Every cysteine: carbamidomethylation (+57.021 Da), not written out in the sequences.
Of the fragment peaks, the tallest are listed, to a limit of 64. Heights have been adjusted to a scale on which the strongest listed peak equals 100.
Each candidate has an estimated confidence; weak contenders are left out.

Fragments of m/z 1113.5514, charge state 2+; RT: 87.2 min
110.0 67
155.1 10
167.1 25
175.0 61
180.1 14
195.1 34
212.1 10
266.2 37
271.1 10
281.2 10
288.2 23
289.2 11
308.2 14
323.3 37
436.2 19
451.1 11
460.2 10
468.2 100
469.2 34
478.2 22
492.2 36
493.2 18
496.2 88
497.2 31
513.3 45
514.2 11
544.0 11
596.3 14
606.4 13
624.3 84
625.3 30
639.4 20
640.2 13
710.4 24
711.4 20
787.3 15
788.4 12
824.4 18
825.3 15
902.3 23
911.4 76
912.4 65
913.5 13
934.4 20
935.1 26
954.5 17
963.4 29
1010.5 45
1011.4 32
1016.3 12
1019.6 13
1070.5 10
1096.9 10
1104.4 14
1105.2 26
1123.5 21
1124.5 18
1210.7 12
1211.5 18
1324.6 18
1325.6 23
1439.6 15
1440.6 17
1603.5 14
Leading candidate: STLGHQYDNSLVSNAFGFLR
Confidence: 0.99
Close rivals: nothing close
Monoisotopic mass: 2225.0865 Da; Precursor error: +0.8 ppm; Matched intensity: 61%; Bonds covered: 18 of 19; Precursor neutral mass: 2225.088 Da; Residues whose order the peaks leave open: G17-F18
Peak annotations:
175.0 y1
288.2 y2
492.2 y4
639.4 y5
710.4 y6
824.4 y7
911.4 y8
1010.5 y9
1123.5 y10
1210.7 y11
1324.6 y12
1439.6 y13
934.4 y16^2+
963.4 y17^2+
1019.6 y18^2+
1070.5 y19^2+
496.2 b5
624.3 b6
787.3 b7
902.3 b8
1016.3 b9
271.1 y2-NH3
478.2 b5-H2O
468.2 a5
596.3 a6
1104.4 precursor-H2O^2+
110.0 imm H
497.2 b5 isotope
625.3 b6 isotope
1011.4 y9 isotope
1124.5 y10 isotope
1440.6 y13 isotope

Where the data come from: Material from Salmonella phage SPN3US was analysed. The proteins underwent trypsin digestion. Spectra were acquired on Orbitrap Fusion Lumos. The fragment scans are low resolution (about ±0.5 m/z).